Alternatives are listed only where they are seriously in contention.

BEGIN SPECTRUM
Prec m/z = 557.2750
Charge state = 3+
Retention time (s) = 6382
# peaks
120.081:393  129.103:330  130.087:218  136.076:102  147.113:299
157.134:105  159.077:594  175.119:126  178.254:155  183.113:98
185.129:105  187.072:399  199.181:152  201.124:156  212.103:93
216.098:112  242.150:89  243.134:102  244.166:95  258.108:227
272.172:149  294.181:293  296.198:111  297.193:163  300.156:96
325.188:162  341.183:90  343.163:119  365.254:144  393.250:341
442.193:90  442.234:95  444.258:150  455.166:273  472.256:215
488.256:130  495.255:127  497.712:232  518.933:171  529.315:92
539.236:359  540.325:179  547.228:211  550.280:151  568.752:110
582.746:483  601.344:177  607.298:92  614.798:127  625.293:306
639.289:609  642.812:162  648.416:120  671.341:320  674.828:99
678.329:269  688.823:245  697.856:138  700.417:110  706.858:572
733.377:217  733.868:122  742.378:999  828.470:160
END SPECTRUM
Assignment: DAAALEGENLAALVFK with a calcium ion in place of two protons (+37.947 Da) (unlocalised)
Estimated confidence: 0.90
Precursor neutral mass: 1668.803 Da
Peak assignments: [(120.081, "immonium F"), (129.103, "y1-H2O"), (130.087, "y1-NH3"), (147.113, "y1"), (157.134, "internal-AL-CO"), (159.077, "a2"), (185.129, "internal-AL"), (187.072, "b2"), (243.134, "internal-LE"), (258.108, "b3"), (294.181, "y2"), (300.156, "internal-LEG"), (393.250, "y3"), (442.234, "b5"), (495.255, "y14^3+"), (518.933, "y15^3+"), (550.280, "y10^2+"), (614.798, "y11^2+"), (671.341, "y12^2+"), (697.856, "y13-H2O^2+"), (706.858, "y13^2+"), (733.377, "y14-H2O^2+"), (733.868, "y14-NH3^2+"), (742.378, "y14^2+")]

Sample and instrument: Taxon: Moorella thermoacetica ATCC 39073. Digested with trypsin. Instrument: Orbitrap Fusion Lumos (fragmentation by HCD).